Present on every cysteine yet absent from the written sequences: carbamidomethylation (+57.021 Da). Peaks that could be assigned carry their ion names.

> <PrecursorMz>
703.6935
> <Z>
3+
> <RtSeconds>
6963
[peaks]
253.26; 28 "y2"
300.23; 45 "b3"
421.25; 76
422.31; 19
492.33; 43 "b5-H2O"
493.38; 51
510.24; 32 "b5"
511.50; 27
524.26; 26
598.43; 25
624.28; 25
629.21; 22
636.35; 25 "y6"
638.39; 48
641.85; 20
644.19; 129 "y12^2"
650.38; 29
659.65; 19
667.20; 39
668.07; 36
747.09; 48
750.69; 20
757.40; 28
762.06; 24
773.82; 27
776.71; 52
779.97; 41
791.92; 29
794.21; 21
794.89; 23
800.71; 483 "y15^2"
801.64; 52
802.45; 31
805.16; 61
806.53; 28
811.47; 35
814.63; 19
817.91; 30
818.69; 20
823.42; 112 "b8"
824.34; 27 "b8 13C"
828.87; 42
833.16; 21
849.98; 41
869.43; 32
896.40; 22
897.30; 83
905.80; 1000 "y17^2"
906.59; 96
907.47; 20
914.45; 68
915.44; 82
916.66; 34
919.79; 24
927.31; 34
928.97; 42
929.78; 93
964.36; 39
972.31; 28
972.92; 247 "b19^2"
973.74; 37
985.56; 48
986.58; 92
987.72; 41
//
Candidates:
1. DAIPIPSEPPFTAHVGNLSF, probability 0.90
Modifications: none
Error: +0.4 ppm
Matched intensity: 51%
Backbone bonds with an ion: 6 of 19
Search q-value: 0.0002
Taxon: Schizosaccharomyces pombe
Precursor neutral mass: 2108.059 Da
Stretches of unproven order: D1-I3, P4-I5, P6-E8, P9-H14, V15-L18

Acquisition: The material is from Schizosaccharomyces pombe OY26. Conditions of this sample: strain: oy26; material: whole cell lysate; extract: in-gel digest with AspN. Proteolysis: Asp-N. Spectra from LTQ Orbitrap Elite, fragmentation method CID. Low-resolution MS/MS; allow 0.5 m/z on fragment masses.